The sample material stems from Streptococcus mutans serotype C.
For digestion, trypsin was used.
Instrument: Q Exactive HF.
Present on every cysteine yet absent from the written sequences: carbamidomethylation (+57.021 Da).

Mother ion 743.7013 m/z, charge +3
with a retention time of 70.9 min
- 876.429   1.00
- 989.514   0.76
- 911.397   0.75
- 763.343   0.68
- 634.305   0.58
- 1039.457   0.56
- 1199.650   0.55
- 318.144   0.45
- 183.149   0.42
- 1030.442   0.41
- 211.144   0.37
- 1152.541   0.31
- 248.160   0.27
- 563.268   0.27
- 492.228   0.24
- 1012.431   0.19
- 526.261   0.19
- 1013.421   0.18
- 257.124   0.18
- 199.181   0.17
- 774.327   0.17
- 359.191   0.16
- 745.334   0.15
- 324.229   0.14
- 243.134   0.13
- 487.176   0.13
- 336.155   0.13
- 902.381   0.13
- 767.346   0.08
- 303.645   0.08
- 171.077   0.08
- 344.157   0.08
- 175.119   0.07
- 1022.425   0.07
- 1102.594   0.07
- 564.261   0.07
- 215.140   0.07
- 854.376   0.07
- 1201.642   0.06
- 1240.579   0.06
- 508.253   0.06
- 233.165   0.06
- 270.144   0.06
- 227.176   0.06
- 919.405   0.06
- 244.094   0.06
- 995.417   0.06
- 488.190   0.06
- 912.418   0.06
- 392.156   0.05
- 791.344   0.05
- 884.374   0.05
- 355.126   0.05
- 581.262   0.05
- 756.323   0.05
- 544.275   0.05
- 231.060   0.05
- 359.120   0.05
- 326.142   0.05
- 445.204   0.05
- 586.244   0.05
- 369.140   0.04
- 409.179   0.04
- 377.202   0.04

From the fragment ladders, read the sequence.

The precursor ion at m/z 743.7013 carries charge 3+, so its neutral mass is 2228.082 Da.

From a start of water plus a proton (19.018), the y ions read from the C-terminal end:
y2 248.160: +229.142 = possibly K + T
y3 377.202: +129.042 = E
y4 492.228: +115.026 = D
y5 563.268: +71.040 = A
y6 634.305: +71.037 = A
y7 763.343: +129.038 = E
y8 876.429: +113.086 = L/I
y9 989.514: +113.085 = L/I
y10 1102.594: +113.080 = L/I
y11 1199.650: +97.056 = P
The gap from the last y ion to the whole peptide (MH+) is 1029.44, which corresponds to residues not identified by this step

Stepping through the b ions from the N-terminus, beginning from a proton (1.007):
b? 257.124: +256.117 = a mass that would fit Q + Q
b? 344.157: +87.033 = S
b? 445.204: +101.047 = T
b? 544.275: +99.071 = V
b? 774.327: +230.052 = a mass that would fit D + D
b? 902.381: +128.054 = Q
b? 1030.442: +128.061 = Q
b? 1240.579: +210.137 = possibly L/I + P

What the steps support is <256.117>STV<230.052>QQPLLLEAADE<229.142>; they leave the rest open. I and L are not distinguished.

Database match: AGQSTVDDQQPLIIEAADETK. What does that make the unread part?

Gap 256.117 -> AGQ (256.117)
Gap 230.052 -> DD (230.054)
Gap 229.142 -> TK (229.143)
Whole peptide: calculated 2228.081 Da, measured 2228.082.

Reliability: 0.99
Identified fragments:
248.160  y2
377.202  y3
492.228  y4
563.268  y5
634.305  y6
763.343  y7
876.429  y8
989.514  y9
1102.594  y10
1199.650  y11
257.124  b3
344.157  b4
445.204  b5
544.275  b6
774.327  b8
902.381  b9
1030.442  b10
1240.579  b12
359.191  y3-H2O
745.334  y7-H2O
326.142  b4-H2O
526.261  b6-H2O
756.323  b8-H2O
884.374  b9-H2O
1012.431  b10-H2O
1013.421  b10-NH3
183.149  internal-PL-CO
199.181  internal-LI-CO
211.144  internal-PL
215.140  internal-IE-CO
227.176  internal-LI
231.060  internal-DD
243.134  internal-IE
244.094  internal-DQ
324.229  internal-PLI
359.120  internal-DDQ
487.176  internal-DDQQ
Apparently also in the isolation window: STFLQGSWNYER (2+), giving y1 175.119, b3 336.155, y5 767.346, y6 854.376, y7 911.397, y8 1039.457, y9 1152.541